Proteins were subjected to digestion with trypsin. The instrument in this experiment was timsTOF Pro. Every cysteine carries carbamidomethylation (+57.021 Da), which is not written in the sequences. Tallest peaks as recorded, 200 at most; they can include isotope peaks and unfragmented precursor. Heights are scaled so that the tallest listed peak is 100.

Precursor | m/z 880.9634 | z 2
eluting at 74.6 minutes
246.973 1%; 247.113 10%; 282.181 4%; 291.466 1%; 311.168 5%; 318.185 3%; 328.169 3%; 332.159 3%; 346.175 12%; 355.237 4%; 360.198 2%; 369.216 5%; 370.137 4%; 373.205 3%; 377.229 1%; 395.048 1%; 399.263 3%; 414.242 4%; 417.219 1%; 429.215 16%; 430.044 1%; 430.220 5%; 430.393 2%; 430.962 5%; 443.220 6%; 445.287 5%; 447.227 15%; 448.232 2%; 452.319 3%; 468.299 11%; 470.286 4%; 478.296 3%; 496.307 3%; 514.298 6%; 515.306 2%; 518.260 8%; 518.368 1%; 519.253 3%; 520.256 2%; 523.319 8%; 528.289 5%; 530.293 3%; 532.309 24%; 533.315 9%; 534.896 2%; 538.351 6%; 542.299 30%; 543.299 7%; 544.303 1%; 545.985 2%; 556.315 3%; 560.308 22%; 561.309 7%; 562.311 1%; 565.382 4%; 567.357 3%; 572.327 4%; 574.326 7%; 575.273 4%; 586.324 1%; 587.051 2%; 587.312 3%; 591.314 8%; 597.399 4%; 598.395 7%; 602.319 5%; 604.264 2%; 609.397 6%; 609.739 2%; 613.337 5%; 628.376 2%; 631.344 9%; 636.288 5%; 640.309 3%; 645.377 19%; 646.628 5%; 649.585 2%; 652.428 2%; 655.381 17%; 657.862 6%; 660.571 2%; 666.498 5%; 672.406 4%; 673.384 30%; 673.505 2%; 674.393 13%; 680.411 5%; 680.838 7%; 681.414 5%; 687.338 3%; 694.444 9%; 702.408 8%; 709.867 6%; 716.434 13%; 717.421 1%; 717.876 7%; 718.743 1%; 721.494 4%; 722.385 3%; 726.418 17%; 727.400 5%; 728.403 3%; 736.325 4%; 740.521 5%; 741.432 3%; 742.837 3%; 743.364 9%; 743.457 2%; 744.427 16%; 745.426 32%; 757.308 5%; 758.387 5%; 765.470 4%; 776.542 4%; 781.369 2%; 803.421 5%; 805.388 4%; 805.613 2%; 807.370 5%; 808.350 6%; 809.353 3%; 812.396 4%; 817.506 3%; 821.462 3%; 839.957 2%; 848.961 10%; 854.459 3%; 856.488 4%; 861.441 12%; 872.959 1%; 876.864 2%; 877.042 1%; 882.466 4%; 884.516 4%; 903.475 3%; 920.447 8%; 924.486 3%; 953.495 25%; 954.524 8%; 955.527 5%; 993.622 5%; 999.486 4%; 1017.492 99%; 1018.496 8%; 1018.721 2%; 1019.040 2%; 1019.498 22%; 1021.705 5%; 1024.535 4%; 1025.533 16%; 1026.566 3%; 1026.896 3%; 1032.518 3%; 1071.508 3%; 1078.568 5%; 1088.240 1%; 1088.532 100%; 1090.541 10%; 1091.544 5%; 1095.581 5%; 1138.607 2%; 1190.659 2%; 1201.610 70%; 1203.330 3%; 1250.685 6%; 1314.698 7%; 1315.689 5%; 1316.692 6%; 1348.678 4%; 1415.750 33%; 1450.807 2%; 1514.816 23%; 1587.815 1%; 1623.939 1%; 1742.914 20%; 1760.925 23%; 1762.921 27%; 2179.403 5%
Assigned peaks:
y6 736.325
y7 807.370
y8 920.447
y9 1017.492
y10 1088.532
y11 1201.610
y12 1314.698
y12++ 657.862
y13 1415.750
y14 1514.816
b2 247.113
b3 346.175
b4 447.227
b5 560.308
b6 673.384
b7 744.427
y7-CH4SO 743.364
y9-CH4SO 953.495
y9-H2O 999.486
y10-CH4SO 1024.535
y10-NH3 1071.508
b3-CH4SO 282.181
b3-H2O 328.169
b4-H2O 429.215
b5-CH4SO 496.307
b5-H2O 542.299
b6-CH4SO 609.397
b6-H2O 655.381
b7-H2O 726.418
a3 318.185
a5 532.309
a7 716.434
prec-CH4SO++ 848.961
prec 1760.925
internal IAM[+15.9949] 332.159
b4-H2O isotope 430.220
b4 isotope 448.232
a5 isotope 533.315
b5-H2O isotope 543.299
b5-H2O 2nd isotope 544.303
b5 isotope 561.309
b5 2nd isotope 562.311
b6 isotope 674.393
y9 isotope 1018.496
Peptide call: M[+15.9949]VVTLIAPIAM[+15.9949]DEGLR
Confidence in the match: 0.99
Modified residues: oxidation on M1 and oxidation on M11
Chemical formula: C76H133N19O24S2
Monoisotopic mass: 1759.9212 Da
Cleavages seen: 9 of 15
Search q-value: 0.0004
Order taken from the database: M1-V2, M11-R16